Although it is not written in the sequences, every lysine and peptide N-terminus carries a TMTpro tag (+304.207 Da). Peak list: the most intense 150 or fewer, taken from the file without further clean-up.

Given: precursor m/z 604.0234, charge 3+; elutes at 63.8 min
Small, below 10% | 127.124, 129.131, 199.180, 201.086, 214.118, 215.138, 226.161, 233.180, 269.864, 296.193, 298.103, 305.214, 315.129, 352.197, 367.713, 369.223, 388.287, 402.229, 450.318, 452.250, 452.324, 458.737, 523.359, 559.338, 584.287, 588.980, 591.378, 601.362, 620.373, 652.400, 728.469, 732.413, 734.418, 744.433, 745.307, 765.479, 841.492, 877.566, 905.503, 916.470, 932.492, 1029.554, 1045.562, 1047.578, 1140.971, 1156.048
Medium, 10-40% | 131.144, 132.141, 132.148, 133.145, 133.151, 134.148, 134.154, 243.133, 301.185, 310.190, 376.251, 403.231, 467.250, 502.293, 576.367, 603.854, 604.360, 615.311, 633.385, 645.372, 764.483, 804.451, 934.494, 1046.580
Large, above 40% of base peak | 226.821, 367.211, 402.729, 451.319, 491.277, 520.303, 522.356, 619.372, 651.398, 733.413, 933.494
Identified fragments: 127.124 (tag reporter), 129.131 (tag reporter), 131.144 (tag reporter), 132.141 (tag reporter), 132.148 (tag reporter), 133.145 (tag reporter), 133.151 (tag reporter), 134.148 (tag reporter), 134.154 (tag reporter), 201.086 (int AE), 214.118 (int VN), 215.138 (int EL-CO), 226.161 (y(1)++), 243.133 (int EL), 305.214 (intact tag), 315.129 (int NAE), 376.251 (b(1)), 451.319 (y(1)), 452.324 (y(1) isotope), 502.293 (b(3)-H2O), 520.303 (b(3)), 522.356 (y(2)), 523.359 (y(2) isotope), 591.378 (a(4)), 601.362 (b(4)-H2O), 619.372 (b(4)), 620.373 (b(4) isotope), 633.385 (y(3)-H2O), 651.398 (y(3)), 652.400 (y(3) isotope), 733.413 (b(5)), 734.418 (b(5) isotope), 764.483 (y(4)), 804.451 (b(6)), 877.566 (y(5)), 905.503 (a(7)), 916.470 (b(7)-NH3), 933.494 (b(7)), 934.494 (b(7) isotope), 1029.554 (b(8)-NH3), 1046.580 (b(8)), 1047.578 (b(8) isotope)
Possible identities:
* AGSVNAELIEAK | secure
Modified residues: only the fixed ones
Chemical formula: C67[13C]14H138N16[15N]4O25
Error: -0.5 ppm
Intensity explained: 62%
Bonds covered: 10 of 11
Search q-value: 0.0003
Species: Bdellovibrio bacteriovorus
Order not shown by the fragments: G2-S3
Further peaks fit a co-eluting peptide: M(ox)YPEEPVYLPPR, 3+, precursor 604.32. Ions: 369.223 (y(3)), 615.311 (b(2)), 645.372 (y(5)), 744.433 (y(6)), 841.492 (y(7))

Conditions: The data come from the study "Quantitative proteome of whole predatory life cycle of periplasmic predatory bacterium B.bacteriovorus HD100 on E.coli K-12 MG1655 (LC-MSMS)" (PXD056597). Species: Bdellovibrio bacteriovorus HD100. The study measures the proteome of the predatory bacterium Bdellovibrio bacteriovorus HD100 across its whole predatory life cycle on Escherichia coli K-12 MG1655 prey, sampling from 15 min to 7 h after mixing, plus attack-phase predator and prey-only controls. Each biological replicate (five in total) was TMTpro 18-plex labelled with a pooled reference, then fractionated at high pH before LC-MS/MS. Experimental condition: strain: HD100 and K-12 MG1655; material: cell pellet; genotype: wild type; medium: Ca/HEPES buffer. Digestion: trypsin. Instrument = Orbitrap Fusion Lumos.